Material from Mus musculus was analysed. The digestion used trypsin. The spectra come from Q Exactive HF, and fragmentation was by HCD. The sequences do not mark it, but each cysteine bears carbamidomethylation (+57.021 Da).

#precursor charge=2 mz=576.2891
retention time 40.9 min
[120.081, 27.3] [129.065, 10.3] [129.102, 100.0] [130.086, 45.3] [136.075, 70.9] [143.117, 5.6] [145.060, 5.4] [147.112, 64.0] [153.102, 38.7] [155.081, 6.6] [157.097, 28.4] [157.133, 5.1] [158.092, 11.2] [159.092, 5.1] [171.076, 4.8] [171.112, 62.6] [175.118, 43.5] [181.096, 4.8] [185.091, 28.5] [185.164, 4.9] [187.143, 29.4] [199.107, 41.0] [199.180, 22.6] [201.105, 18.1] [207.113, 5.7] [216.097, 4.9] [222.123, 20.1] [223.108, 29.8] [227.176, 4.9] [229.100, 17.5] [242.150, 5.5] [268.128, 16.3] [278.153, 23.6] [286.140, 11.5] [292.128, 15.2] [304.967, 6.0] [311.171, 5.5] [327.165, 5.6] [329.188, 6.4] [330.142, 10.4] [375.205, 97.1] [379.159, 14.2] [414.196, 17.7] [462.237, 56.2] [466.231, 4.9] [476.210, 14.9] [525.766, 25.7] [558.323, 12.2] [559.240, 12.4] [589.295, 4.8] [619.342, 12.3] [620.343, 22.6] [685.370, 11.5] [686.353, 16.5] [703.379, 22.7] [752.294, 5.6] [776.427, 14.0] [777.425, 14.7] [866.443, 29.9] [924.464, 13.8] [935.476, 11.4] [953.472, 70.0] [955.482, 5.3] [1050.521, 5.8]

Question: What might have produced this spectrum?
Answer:
- TPSYQLSPMK (confident, 99%)

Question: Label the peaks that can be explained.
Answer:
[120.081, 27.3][none] [129.065, 10.3][none] [129.102, 100.0][y1-H2O] [130.086, 45.3][y1-NH3] [136.075, 70.9][immonium Y] [143.117, 5.6][none] [145.060, 5.4][none] [147.112, 64.0][y1] [153.102, 38.7][none] [155.081, 6.6][none] [157.097, 28.4][internal PS-CO] [157.133, 5.1][none] [158.092, 11.2][none] [159.092, 5.1][none] [171.076, 4.8][none] [171.112, 62.6][a2] [175.118, 43.5][none] [181.096, 4.8][b2-H2O] [185.091, 28.5][internal PS] [185.164, 4.9][none] [187.143, 29.4][none] [199.107, 41.0][b2] [199.180, 22.6][none] [201.105, 18.1][internal PM-CO] [207.113, 5.7][none] [216.097, 4.9][none] [222.123, 20.1][none] [223.108, 29.8][none] [227.176, 4.9][none] [229.100, 17.5][internal PM] [242.150, 5.5][internal QL] [268.128, 16.3][b3-H2O] [278.153, 23.6][y2] [286.140, 11.5][b3] [292.128, 15.2][internal YQ] [304.967, 6.0][none] [311.171, 5.5][none] [327.165, 5.6][none] [329.188, 6.4][none] [330.142, 10.4][none] [375.205, 97.1][y3] [379.159, 14.2][internal SYQ] [414.196, 17.7][none] [462.237, 56.2][y4] [466.231, 4.9][none] [476.210, 14.9][internal PSYQ] [525.766, 25.7][y9++] [558.323, 12.2][none] [559.240, 12.4][none] [589.295, 4.8][internal PSYQL] [619.342, 12.3][none] [620.343, 22.6][none] [685.370, 11.5][y6-H2O] [686.353, 16.5][y6-NH3] [703.379, 22.7][y6] [752.294, 5.6][none] [776.427, 14.0][none] [777.425, 14.7][none] [866.443, 29.9][y7] [924.464, 13.8][none] [935.476, 11.4][none] [953.472, 70.0][y8] [955.482, 5.3][none] [1050.521, 5.8][y9]

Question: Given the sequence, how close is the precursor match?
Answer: Calculated m/z: 576.2919; error: -4.9 ppm.

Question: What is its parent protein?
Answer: Nibrin (Nbn, Q9R207), residues 427 to 436.